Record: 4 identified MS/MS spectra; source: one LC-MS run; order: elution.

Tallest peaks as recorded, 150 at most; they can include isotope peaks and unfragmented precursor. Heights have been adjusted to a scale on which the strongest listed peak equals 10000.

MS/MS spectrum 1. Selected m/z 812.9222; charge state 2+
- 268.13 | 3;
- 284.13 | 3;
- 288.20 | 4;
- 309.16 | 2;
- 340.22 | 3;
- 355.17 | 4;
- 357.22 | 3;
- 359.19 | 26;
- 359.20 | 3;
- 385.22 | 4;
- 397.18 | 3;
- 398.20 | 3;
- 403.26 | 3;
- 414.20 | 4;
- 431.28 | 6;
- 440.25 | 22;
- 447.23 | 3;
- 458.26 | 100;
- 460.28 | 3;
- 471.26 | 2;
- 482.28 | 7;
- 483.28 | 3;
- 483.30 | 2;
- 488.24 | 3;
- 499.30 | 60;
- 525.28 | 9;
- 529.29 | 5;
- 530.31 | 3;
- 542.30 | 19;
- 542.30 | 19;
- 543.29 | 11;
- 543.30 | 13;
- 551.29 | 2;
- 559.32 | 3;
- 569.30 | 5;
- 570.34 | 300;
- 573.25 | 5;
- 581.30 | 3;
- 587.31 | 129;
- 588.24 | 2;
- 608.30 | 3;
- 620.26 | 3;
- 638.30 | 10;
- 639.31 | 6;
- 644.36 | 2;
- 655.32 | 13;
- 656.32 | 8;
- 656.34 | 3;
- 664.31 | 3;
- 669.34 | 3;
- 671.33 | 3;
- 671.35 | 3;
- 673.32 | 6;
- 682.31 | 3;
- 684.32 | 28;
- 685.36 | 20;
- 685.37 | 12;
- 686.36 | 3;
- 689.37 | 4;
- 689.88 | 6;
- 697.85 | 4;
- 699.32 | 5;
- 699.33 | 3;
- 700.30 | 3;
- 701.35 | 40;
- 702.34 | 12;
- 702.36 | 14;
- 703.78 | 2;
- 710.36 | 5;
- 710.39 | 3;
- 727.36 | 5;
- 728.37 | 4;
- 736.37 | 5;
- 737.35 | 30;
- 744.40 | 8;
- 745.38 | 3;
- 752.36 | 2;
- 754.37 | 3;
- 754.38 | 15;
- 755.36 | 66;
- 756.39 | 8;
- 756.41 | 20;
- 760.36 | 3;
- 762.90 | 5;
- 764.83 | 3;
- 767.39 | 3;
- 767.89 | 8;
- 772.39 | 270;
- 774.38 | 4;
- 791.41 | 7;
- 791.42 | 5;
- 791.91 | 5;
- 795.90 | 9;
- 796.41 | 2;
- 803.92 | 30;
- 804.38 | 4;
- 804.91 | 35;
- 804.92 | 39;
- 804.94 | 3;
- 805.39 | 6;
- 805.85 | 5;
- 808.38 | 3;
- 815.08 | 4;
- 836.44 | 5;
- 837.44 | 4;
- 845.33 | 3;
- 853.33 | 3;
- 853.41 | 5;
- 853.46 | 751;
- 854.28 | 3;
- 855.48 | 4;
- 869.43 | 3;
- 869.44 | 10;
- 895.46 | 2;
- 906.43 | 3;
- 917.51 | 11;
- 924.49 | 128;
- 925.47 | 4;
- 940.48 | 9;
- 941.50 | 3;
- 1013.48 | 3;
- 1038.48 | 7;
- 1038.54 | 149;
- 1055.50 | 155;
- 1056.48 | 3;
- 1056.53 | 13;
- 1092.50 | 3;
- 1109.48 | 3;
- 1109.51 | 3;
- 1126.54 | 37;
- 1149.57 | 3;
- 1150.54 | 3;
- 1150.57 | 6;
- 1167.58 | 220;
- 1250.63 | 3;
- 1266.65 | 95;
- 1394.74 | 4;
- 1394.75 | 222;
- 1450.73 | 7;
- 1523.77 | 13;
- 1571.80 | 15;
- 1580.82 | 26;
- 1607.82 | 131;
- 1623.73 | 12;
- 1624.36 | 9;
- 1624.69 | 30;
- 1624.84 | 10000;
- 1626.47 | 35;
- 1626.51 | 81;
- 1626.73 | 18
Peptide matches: {"TEKVENAPADAPNIR": "90%"}
Precursor error: +5.0 ppm | Backbone bonds with an ion: 13 of 14 | Taxon: Chryseobacterium nematophagum
Assigned peaks: 288.20 = y2; 499.30 = y4; 570.34 = y5; 685.37 = y6; 756.41 = y7; 853.46 = y8; 924.49 = y9; 1038.54 = y10; 1167.58 = y11; 1266.65 = y12; 1394.75 = y13; 1523.77 = y14; 359.19 = b3; 458.26 = b4; 587.31 = b5; 701.35 = b6; 772.39 = b7; 869.44 = b8; 940.48 = b9; 1055.50 = b10; 1126.54 = b11; 1450.73 = b14; 482.28 = y4-NH3; 1149.57 = y11-H2O; 689.37 = y13-NH3 2+; 440.25 = b4-H2O; 569.30 = b5-H2O; 684.32 = b6-NH3; 754.38 = b7-H2O; 755.36 = b7-NH3; 1038.48 = b10-NH3; 1109.51 = b11-NH3; 559.32 = a5; 803.92 = p-H2O 2+; 1624.84 = p; 483.28 = y4-NH3 13C; 702.36 = b6 13C

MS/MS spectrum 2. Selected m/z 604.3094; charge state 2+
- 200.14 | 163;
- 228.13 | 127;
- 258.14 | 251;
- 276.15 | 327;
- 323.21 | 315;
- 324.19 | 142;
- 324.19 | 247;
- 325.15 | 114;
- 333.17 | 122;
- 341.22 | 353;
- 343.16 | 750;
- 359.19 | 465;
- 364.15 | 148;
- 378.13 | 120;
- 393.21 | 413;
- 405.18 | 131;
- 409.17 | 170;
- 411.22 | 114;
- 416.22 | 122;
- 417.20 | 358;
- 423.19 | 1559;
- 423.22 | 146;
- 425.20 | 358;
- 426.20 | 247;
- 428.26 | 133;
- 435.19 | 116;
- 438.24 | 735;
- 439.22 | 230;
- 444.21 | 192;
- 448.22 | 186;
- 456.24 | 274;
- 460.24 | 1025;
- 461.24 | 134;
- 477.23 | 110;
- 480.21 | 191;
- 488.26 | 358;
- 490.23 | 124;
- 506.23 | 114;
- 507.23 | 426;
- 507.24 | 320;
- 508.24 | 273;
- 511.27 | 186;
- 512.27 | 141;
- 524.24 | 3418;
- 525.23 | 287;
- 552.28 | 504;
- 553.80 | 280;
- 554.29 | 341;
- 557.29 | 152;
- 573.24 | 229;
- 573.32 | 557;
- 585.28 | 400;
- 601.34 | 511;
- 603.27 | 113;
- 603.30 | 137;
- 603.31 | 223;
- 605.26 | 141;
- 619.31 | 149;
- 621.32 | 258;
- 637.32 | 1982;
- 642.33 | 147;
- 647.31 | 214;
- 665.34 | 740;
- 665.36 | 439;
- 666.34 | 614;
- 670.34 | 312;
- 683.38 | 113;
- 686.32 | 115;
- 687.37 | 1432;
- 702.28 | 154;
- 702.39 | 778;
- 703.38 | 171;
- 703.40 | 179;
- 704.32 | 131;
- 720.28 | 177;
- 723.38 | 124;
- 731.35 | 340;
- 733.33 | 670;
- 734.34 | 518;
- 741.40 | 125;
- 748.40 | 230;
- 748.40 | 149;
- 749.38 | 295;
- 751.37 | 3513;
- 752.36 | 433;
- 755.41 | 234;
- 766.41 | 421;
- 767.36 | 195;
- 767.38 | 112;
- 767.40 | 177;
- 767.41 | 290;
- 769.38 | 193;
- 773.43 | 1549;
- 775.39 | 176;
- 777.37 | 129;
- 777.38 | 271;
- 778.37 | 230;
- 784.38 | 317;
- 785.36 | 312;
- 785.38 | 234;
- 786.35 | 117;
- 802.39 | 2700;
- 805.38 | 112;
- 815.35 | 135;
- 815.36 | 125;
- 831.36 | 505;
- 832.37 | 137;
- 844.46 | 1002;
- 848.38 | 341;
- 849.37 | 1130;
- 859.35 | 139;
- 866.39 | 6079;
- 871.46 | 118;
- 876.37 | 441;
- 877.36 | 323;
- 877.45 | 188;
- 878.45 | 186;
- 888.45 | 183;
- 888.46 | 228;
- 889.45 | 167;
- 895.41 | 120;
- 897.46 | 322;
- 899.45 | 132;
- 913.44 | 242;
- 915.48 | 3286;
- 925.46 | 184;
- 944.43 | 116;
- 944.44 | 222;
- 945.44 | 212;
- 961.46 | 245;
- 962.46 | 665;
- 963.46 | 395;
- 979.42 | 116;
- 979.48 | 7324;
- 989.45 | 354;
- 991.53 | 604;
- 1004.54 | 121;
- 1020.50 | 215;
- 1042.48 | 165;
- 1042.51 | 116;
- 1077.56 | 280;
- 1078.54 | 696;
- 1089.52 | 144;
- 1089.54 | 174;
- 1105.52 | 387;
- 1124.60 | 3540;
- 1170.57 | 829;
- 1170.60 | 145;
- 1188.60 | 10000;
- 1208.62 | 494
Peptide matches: {"QVLDNLTM[Oxidation]EK at M+1": "90%"}
Backbone bonds with an ion: 8 of 9
Assigned peaks: 276.15 = y2; 423.19 = y3; 524.24 = y4; 637.32 = y5; 751.37 = y6; 866.39 = y7; 979.48 = y8; 1078.54 = y9; 228.13 = b2; 341.22 = b3; 456.24 = b4; 683.38 = b6; 258.14 = y2-H2O; 359.19 = y3-CH4SO; 405.18 = y3-H2O; 460.24 = y4-CH4SO; 506.23 = y4-H2O; 573.32 = y5-CH4SO; 619.31 = y5-H2O; 687.37 = y6-CH4SO; 802.39 = y7-CH4SO; 848.38 = y7-H2O; 849.37 = y7-NH3; 915.48 = y8-CH4SO; 961.46 = y8-H2O; 962.46 = y8-NH3; 323.21 = b3-H2O; 324.19 = b3-NH3; 438.24 = b4-H2O; 439.22 = b4-NH3; 552.28 = b5-H2O; 665.36 = b6-H2O; 766.41 = b7-H2O; 767.40 = b7-NH3; 913.44 = b8-H2O; 1042.48 = b9-H2O; 200.14 = a2; 343.16 = int. LDN; 444.21 = int. DNLT; 461.24 = y4-CH4SO 13C; 507.23 = y4-H2O 13C; 508.24 = y4-H2O 13C2; 963.46 = y8-NH3 13C

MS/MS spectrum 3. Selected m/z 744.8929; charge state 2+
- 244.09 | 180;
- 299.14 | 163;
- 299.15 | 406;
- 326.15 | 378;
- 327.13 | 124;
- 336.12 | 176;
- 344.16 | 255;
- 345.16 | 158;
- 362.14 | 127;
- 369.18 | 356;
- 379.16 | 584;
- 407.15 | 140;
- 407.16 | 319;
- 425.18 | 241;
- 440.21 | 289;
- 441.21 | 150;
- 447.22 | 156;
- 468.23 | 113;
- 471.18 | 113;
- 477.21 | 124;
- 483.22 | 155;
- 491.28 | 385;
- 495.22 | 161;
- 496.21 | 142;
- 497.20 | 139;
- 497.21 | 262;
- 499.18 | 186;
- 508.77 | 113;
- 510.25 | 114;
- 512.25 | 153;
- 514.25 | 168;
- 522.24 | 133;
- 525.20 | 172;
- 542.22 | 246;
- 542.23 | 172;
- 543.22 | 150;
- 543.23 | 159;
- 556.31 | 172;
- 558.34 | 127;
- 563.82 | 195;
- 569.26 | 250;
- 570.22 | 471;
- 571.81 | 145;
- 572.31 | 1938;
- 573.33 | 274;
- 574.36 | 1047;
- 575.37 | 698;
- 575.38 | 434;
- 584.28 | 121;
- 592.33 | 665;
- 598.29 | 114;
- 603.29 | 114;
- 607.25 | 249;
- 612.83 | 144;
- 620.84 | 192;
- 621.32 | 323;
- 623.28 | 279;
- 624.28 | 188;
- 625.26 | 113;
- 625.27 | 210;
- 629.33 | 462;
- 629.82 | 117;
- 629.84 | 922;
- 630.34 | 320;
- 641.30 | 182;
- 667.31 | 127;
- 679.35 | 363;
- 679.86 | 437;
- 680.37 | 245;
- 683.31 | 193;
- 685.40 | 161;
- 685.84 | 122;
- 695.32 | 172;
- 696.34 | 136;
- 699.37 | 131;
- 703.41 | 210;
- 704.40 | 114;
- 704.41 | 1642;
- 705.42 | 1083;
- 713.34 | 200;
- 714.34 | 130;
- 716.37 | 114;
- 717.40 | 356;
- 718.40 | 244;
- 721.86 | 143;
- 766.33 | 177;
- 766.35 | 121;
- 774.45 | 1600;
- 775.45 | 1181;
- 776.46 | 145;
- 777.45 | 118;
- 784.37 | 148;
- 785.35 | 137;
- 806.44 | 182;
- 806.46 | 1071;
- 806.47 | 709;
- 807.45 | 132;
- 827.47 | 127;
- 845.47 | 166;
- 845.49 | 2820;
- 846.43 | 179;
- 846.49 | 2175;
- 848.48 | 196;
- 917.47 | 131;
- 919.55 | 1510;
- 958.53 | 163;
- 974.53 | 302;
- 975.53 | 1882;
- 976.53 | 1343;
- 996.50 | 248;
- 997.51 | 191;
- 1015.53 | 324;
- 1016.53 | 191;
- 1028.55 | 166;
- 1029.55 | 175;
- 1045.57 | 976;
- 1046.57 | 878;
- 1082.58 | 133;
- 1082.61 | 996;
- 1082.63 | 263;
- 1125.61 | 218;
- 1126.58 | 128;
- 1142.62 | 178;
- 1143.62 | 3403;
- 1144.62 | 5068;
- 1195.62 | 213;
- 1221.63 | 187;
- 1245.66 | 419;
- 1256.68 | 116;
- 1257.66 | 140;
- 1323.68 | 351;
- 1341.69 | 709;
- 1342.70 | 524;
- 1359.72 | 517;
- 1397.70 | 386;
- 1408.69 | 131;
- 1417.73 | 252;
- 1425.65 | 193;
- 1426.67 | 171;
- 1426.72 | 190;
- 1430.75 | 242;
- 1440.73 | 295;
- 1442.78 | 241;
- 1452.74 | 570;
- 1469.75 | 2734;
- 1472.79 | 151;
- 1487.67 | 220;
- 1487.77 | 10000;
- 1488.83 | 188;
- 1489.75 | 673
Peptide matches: {"AGDYYLTITESKK": "90%"}
Precursor error: +13.7 ppm | Backbone bonds with an ion: 7 of 12 | Taxon: Chryseobacterium nematophagum
Assigned peaks: 491.28 = y4; 592.33 = y5; 806.46 = y7; 919.55 = y8; 1082.61 = y9; 1245.66 = y10; 1417.73 = y12; 244.09 = b3; 407.15 = b4; 570.22 = b5; 683.31 = b6; 766.33 = b7-H2O; 379.16 = a4; 542.22 = a5; 543.22 = a5 13C; 543.23 = a5 13C

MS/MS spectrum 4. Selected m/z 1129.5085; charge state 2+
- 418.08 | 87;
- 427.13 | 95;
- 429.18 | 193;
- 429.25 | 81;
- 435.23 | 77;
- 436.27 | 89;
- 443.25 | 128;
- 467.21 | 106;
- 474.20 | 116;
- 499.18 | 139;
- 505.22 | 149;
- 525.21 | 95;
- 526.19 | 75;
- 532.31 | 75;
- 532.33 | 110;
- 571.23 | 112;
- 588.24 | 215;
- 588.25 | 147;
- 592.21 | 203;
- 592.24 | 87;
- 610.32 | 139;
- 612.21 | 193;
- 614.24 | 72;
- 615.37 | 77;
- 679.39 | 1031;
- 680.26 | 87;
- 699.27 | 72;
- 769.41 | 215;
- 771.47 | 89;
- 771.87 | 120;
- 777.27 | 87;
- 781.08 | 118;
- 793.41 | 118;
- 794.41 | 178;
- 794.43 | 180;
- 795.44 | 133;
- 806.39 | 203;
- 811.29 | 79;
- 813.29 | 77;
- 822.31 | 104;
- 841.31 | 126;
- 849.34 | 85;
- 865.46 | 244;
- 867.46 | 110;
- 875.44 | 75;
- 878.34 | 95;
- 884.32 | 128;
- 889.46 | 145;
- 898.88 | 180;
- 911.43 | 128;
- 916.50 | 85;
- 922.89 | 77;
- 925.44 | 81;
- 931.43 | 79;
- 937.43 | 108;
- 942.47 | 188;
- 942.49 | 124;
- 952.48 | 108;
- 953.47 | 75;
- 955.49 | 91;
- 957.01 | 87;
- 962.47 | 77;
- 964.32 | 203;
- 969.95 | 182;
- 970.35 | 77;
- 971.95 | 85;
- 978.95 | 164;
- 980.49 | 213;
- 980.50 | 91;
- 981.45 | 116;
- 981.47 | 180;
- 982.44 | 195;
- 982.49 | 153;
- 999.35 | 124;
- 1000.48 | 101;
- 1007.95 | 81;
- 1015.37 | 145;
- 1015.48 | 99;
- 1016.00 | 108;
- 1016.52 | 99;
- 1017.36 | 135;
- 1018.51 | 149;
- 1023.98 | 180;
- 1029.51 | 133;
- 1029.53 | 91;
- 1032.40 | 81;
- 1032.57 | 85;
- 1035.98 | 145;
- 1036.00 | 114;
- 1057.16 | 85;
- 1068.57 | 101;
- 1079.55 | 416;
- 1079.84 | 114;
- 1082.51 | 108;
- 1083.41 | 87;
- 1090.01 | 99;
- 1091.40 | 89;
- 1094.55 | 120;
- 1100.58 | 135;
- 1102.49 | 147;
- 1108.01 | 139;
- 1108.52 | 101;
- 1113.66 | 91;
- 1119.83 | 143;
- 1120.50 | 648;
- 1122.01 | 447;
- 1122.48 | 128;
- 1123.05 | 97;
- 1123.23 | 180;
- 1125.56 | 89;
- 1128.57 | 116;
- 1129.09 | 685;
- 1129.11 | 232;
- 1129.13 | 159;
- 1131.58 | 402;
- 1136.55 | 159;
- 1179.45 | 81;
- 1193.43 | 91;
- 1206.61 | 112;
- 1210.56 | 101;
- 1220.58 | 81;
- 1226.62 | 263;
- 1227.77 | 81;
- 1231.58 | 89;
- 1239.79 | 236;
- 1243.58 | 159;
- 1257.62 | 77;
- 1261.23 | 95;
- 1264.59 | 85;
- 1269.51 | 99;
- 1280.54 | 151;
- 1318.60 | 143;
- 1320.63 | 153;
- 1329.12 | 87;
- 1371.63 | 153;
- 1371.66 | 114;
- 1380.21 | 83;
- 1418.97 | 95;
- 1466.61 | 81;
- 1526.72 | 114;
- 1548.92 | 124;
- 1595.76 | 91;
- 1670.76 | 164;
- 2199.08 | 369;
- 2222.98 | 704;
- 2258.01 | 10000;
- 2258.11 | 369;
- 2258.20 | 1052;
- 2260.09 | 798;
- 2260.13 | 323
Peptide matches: {"TSNGNNGSDANFVDADFPLFR": "90%"}
Precursor error: -0.5 ppm | Backbone bonds with an ion: 9 of 20 | Taxon: Chryseobacterium nematophagum
Assigned peaks: 532.33 = y4; 679.39 = y5; 794.43 = y6; 865.46 = y7; 980.49 = y8; 1079.55 = y9; 1226.62 = y10; 1526.72 = y13; 1670.76 = y15; 588.24 = b6; 1032.40 = b11; 1179.45 = b12; 962.47 = y8-H2O; 1595.76 = y14-H2O; 1015.37 = b11-NH3; 1120.50 = p-H2O 2+; 2258.01 = p

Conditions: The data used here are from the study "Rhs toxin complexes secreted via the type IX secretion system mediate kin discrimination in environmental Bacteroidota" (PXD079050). Species of origin: Chryseobacterium nematophagum. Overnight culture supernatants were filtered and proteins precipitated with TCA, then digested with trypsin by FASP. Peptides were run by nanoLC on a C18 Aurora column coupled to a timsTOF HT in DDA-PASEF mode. Sample conditions: material: culture supernatant (secreted proteins); genotype: wild type; time: overnight culture; extract: TCA precipitation. Peptides were produced with trypsin as the protease. What were the spectra measured on? timsTOF HT.